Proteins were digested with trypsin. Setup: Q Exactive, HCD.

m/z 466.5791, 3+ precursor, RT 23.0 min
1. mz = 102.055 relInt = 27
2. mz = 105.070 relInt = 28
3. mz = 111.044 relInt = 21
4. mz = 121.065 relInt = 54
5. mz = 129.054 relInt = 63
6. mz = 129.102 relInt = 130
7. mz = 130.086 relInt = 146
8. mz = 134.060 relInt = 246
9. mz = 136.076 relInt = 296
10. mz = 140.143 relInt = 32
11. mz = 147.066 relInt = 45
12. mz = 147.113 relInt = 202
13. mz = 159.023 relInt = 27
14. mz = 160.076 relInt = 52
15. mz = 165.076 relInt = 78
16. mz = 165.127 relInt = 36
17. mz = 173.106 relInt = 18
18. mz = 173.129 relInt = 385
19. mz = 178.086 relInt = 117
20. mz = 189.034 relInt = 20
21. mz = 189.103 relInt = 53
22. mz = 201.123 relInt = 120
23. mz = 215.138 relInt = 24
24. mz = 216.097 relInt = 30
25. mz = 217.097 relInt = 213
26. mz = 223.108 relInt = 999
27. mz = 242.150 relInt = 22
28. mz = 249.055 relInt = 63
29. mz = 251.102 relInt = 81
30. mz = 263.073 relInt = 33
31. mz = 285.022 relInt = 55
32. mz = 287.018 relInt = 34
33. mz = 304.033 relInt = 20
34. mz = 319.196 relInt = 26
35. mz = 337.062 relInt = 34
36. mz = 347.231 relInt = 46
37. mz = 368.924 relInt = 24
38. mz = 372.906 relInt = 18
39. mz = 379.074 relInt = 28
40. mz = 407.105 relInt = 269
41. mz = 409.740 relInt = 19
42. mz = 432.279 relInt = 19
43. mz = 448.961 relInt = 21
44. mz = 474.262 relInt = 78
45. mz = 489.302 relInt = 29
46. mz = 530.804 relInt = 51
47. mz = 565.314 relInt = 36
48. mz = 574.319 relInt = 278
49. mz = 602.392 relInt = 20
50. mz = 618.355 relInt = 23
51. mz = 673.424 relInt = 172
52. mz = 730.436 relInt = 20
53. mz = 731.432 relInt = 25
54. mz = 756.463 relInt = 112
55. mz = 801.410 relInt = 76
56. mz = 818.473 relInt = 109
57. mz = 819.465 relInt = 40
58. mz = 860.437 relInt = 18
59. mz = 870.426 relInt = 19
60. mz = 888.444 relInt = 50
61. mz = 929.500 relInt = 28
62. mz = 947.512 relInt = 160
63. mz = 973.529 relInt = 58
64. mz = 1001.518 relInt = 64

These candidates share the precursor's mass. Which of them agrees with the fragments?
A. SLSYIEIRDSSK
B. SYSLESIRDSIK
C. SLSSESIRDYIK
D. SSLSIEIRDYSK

Final answer: B, SYSLESIRDSIK.

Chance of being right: 0.99
Fragment annotation: y1 (147.113), y3 (347.231), y5 (618.355), y6 (731.432), y7 (818.473), y7(2+) (409.740), y8 (947.512), y8(2+) (474.262), y9(2+) (530.804), y10(2+) (574.319), b2 (251.102), y1-H2O (129.102), y1-NH3 (130.086), y8-H2O (929.500), y10-H2O(2+) (565.314), a2 (223.108), SL-CO internal (173.129), SL internal (201.123), immonium E (102.055), immonium Y (136.076)